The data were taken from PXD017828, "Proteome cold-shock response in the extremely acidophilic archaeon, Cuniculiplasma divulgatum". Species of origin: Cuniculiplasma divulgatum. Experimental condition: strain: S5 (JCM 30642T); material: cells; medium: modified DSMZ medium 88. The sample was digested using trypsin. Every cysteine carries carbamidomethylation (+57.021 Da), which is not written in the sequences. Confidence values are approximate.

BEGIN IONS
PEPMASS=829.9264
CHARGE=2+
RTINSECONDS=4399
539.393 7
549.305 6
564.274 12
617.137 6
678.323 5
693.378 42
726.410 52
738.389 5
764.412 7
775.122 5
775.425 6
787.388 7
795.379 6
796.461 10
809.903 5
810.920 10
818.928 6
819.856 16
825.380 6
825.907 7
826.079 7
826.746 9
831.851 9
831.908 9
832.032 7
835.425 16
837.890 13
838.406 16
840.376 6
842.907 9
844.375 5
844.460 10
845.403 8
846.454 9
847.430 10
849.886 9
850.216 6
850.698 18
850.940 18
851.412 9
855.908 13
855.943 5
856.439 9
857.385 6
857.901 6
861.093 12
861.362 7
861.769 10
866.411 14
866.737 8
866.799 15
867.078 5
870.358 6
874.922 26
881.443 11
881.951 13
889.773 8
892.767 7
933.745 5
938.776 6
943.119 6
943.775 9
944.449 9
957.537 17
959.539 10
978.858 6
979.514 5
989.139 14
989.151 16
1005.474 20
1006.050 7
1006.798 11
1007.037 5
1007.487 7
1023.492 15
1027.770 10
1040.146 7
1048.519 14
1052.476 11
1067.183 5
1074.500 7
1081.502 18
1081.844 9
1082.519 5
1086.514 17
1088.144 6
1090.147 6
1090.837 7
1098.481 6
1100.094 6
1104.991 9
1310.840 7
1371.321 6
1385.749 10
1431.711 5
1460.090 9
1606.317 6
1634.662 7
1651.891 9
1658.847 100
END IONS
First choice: VEMENVIEIAENIR
Assignment confidence: tentative
Next best: none
Precursor neutral mass: 1657.838 Da
Explained peaks: 844.46 is y(7), 944.45 is b(8), 957.54 is y(8), 1658.85 is p